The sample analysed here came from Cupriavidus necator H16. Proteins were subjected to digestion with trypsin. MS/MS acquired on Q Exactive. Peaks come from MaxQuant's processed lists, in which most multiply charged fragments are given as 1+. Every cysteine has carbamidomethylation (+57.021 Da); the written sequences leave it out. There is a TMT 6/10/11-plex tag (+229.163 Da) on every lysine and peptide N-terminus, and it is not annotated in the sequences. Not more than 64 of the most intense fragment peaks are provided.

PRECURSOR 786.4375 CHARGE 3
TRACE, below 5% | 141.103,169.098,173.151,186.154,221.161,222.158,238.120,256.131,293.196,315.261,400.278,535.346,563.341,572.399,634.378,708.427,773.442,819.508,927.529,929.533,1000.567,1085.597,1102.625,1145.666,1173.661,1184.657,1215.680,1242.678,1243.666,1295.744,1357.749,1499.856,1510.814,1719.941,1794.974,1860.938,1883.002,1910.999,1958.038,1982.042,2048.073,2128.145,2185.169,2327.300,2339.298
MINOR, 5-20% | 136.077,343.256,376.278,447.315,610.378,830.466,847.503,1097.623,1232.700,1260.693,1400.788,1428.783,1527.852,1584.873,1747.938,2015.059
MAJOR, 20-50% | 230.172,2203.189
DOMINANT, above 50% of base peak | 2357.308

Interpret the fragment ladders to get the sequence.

With a charge of 3+, the precursor at m/z 786.4375 amounts to 2356.291 Da as a neutral molecule.

y ladder as read from the C-terminus, with water plus a proton (19.018) as the base:
y1 376.278: +357.260 = K(+229.16)
y2 447.315: +71.037 = A
y3 610.378: +163.063 = Y
y4 773.442: +163.064 = Y
y5 830.466: +57.024 = G
y6 929.533: +99.067 = V
y7 1000.567: +71.034 = A
y8 1097.623: +97.056 = P
y9 1184.657: +87.034 = S
y(n) 1510.814: +326.157 = a gap that this step does not resolve
y(n) 1794.974: +284.160 = a gap that could be Q + R
y(n) 1958.038: +163.064 = Y
y(n) 2015.059: +57.021 = G
Last y -> MH+ (whole peptide): 342.24 = L/I with the terminal +229.16

b series (read from the N-terminus; start 1.007, a proton):
b1 343.256: +342.249 = L/I with the terminal +229.16
b2 400.278: +57.022 = G
b3 563.341: +163.063 = Y
b4 634.378: +71.037 = A
b6 847.503: +213.125 = a gap that could be G + R, or N + V
b(n) 1102.625: +255.122 = a gap that this step does not resolve
b(n) 1173.661: +71.036 = A
b(n) 1260.693: +87.032 = S
b(n) 1357.749: +97.056 = P
b(n) 1428.783: +71.034 = A
b(n) 1527.852: +99.069 = V
b(n) 1584.873: +57.021 = G
b(n) 1747.938: +163.065 = Y
b(n) 1910.999: +163.061 = Y
b(n) 1982.042: +71.043 = A
How far from the last b ion to MH+ minus water? 357.25 = K(+229.16)

These singly charged ions give only part of the sequence: LGYA<213.125><255.122>ASPAVGYYAK. Read L as L or I.

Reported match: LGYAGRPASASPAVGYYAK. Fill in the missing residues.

- GR: calculated 213.123, observed 213.125
- PAS: calculated 255.122, observed 255.122
Calculated mass 2356.295 Da; observed 2356.291 Da.

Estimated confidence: confident
Fragment assignments: 376.28 = y1, 447.32 = y2, 610.38 = y3, 773.44 = y4, 830.47 = y5, 929.53 = y6, 1000.57 = y7, 1097.62 = y8, 1184.66 = y9, 1510.81 = y13, 1794.97 = y16, 1958.04 = y17, 2015.06 = y18, 343.26 = b1, 400.28 = b2, 563.34 = b3, 634.38 = b4, 847.50 = b6, 1102.63 = b9, 1173.66 = b10, 1260.69 = b11, 1357.75 = b12, 1428.78 = b13, 1527.85 = b14, 1584.87 = b15, 1747.94 = b16, 1911.00 = b17, 1982.04 = b18, 927.53 = b7-NH3, 1085.60 = b9-NH3, 1242.68 = b11-H2O, 1243.67 = b11-NH3, 315.26 = a1, 535.35 = a3, 819.51 = a6, 1145.67 = a10, 1232.70 = a11, 1400.79 = a13, 1499.86 = a14, 1719.94 = a16, 1883.00 = a17, 2357.31 = parent, 141.10 = internal-PA-CO, 169.10 = internal-PA, 238.12 = internal-PAS-H2O, 256.13 = internal-PAS, 136.08 = Y immonium, 230.17 = cleaved tag